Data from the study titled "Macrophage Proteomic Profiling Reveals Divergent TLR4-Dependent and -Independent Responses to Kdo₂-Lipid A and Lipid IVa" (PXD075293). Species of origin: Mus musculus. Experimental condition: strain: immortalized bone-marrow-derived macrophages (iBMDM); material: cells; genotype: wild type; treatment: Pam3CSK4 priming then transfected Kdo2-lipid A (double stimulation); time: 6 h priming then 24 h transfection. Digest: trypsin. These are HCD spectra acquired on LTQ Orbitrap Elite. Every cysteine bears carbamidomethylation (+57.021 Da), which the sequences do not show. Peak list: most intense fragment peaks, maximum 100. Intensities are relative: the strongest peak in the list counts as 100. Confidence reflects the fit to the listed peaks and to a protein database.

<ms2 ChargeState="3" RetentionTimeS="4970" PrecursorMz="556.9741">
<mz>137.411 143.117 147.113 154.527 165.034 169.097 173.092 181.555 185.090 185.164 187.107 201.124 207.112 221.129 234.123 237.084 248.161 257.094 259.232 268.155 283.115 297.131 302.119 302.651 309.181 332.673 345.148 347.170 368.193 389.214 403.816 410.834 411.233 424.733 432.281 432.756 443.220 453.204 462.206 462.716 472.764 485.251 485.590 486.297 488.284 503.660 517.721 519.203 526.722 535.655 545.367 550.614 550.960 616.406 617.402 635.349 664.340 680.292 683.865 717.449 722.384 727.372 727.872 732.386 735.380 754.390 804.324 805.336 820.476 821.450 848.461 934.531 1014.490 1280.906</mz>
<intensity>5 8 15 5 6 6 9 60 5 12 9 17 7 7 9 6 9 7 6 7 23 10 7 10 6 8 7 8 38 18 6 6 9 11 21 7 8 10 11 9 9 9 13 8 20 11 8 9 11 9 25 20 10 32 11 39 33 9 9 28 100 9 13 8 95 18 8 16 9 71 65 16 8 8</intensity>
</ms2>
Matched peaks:
147.11,y1
169.10,VS-H2O internal
187.11,VS internal
268.16,b5^2
332.67,b6^2
368.19,b7^2
389.21,y3
411.23,y7^2
424.73,b8^2
488.28,y4
550.96,prec-H2O^3
635.35,y5
664.34,b6
722.38,y6
735.38,b7
821.45,y7
848.46,b8
934.53,y8
First choice: VHAVQEAIVSFVNQK [0.99]
Modified residues: none; Formula: C75H121N21O22; Matched intensity: 47%; Cleavages seen: 9 of 14; Source protein: Gamma-parvin (Parvg, Q9ERD8); Protein positions: 209-223; Organism: Mus musculus; Precursor neutral mass: 1667.900 Da; Order not shown by the fragments: V1-Q5, N13-Q14